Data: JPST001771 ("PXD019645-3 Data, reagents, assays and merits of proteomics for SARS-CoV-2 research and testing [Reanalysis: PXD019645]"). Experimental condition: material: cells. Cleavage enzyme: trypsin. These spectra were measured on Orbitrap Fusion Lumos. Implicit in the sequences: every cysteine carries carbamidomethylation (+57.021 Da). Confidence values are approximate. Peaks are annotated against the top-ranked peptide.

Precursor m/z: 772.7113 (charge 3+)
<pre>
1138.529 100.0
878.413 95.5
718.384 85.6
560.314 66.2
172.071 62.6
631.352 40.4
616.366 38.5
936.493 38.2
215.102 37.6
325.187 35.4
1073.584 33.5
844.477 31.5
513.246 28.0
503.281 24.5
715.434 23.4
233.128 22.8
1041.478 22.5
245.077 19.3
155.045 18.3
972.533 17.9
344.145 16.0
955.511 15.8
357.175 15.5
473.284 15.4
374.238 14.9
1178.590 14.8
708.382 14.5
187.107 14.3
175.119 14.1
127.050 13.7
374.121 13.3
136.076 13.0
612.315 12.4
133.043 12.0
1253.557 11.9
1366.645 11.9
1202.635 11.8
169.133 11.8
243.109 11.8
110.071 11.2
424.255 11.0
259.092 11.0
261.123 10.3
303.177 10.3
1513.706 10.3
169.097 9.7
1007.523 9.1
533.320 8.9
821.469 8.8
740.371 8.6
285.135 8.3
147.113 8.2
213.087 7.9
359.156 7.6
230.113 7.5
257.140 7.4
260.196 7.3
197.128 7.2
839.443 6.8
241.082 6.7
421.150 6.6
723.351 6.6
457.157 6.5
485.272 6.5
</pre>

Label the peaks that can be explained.
| m/z | ion |
|---|---|
| 110.07 | H immonium |
| 133.04 | C(cam) immonium |
| 136.08 | Y immonium |
| 155.05 | b2-NH3 |
| 169.10 | int. AP |
| 169.13 | int. PV-CO |
| 172.07 | b2 |
| 175.12 | y1 |
| 187.11 | int. SV |
| 197.13 | int. PV |
| 213.09 | int. DP |
| 233.13 | int. PY-CO |
| 243.11 | b3 |
| 257.14 | int. HF-CO |
| 261.12 | int. PY |
| 285.14 | int. HF |
| 303.18 | y3 |
| 325.19 | int. PVQ |
| 421.15 | int. PYC |
| 424.26 | int. PVQV |
| 473.28 | y5 |
| 513.25 | int. HFLD |
| 560.31 | y6 |
| 631.35 | y7 |
| 708.38 | int. PVQVHF |
| 718.38 | y8 |
| 878.41 | y9 |
| 1041.48 | y10 |
| 1138.53 | y11 |
| 1178.59 | b11 |
| 1253.56 | y12 |
| 1366.65 | y13 |
| 1513.71 | y14 |

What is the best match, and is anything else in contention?
  GNAPVQVHFLDPYCSASVAGAR | almost certain